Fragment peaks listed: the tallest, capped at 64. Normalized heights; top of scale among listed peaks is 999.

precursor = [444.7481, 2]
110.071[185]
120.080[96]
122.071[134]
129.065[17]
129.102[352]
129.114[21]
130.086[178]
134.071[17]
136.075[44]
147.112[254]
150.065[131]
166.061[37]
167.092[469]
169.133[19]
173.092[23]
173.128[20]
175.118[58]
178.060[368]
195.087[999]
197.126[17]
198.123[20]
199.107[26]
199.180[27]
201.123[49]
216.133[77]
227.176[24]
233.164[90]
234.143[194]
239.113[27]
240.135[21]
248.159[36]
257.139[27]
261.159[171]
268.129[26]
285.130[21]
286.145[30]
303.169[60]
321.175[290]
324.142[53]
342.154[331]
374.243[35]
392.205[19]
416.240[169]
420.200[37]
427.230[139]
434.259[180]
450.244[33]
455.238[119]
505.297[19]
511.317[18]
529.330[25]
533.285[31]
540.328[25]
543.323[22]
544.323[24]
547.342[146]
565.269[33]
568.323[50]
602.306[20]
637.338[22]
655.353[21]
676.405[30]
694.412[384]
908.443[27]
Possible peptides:
1) GHFLLSSK - 99%
Mods: none | Molecular formula: C41H65N11O11 | Precursor mass error: -5.5 ppm | Matched intensity: 76% | Backbone bonds with an ion: 7 of 7 | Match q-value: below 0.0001 | Measured neutral mass: 887.482 Da
Ion assignments:
| m/z | ion |
|---|---|
| 147.112 | y1 +K |
| 234.143 | y2 +S |
| 321.175 | y3 +S |
| 434.259 | y4 +L |
| 547.342 | y5 +L |
| 694.412 | y6 +F |
| 416.240 | y7^2 +H |
| 195.087 | b2 +GH |
| 342.154 | b3 +F |
| 455.238 | b4 +L |
| 568.323 | b5 +L |
| 655.353 | b6 +S |
| 129.102 | y1-H2O |
| 130.086 | y1-NH3 |
| 216.133 | y2-H2O |
| 529.330 | y5-H2O |
| 676.405 | y6-H2O |
| 324.142 | b3-H2O |
| 637.338 | b6-H2O |
| 167.092 | a2 |
| 540.328 | a5 |
| 173.128 | int. LS-CO |
| 199.180 | int. LL-CO |
| 201.123 | int. LS |
| 227.176 | int. LL |
| 233.164 | int. FL-CO |
| 261.159 | int. FL |
| 374.243 | int. FLL |
| 110.071 | imm(H) |
| 120.080 | imm(F) |

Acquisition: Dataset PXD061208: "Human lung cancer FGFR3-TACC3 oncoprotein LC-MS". The origin of the sample is Homo sapiens. Experimental condition: strain: A549; material: cell lysate immunoprecipitate; extract: anti-FLAG immunoprecipitation. Cleaved with trypsin. The instrument was Orbitrap Exploris 480, and the fragmentation method was HCD.